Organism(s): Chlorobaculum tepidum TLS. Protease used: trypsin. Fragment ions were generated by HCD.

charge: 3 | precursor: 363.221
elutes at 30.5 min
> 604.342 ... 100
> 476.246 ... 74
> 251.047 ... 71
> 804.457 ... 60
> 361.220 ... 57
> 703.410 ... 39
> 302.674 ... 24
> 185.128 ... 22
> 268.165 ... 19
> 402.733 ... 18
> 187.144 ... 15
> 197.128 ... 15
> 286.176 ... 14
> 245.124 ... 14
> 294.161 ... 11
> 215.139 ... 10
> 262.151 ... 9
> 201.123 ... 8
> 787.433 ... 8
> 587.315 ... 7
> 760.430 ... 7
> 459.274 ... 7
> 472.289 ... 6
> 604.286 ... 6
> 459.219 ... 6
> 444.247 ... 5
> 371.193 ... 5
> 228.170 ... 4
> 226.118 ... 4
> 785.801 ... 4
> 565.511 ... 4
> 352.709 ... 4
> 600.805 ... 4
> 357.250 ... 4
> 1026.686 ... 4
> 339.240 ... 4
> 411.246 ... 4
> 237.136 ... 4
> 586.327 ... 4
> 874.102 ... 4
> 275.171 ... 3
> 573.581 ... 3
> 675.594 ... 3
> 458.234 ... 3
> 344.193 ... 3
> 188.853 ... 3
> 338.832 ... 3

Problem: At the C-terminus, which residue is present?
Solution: Arginine [R].

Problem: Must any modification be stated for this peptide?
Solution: No, nothing to report.

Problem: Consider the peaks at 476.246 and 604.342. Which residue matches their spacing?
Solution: Taking the difference yields 128.096, in agreement with lysine (K), residue mass 128.095.

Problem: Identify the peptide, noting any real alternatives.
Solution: VAITVKDVSR, probability 99%

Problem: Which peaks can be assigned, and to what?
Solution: 604.342 is y5; 476.246 is y4; 804.457 is y7; 361.220 is y3; 703.410 is y6; 302.674 is y5²⁺; 185.128 is AI internal; 268.165 is AIT-H2O internal; 402.733 is y7²⁺; 187.144 is IT-CO internal; 197.128 is IT-H2O internal; 286.176 is AIT internal; 245.124 is y2-NH3; 294.161 is y5-NH3²⁺; 215.139 is IT internal; 262.151 is y2; 201.123 is TV internal; 787.433 is y7-NH3; 587.315 is y5-NH3; 459.274 is y8²⁺; 459.219 is y4-NH3; 444.247 is TVKD internal; 228.170 is VK internal; 586.327 is y5-H2O; 458.234 is y4-H2O; 344.193 is y3-NH3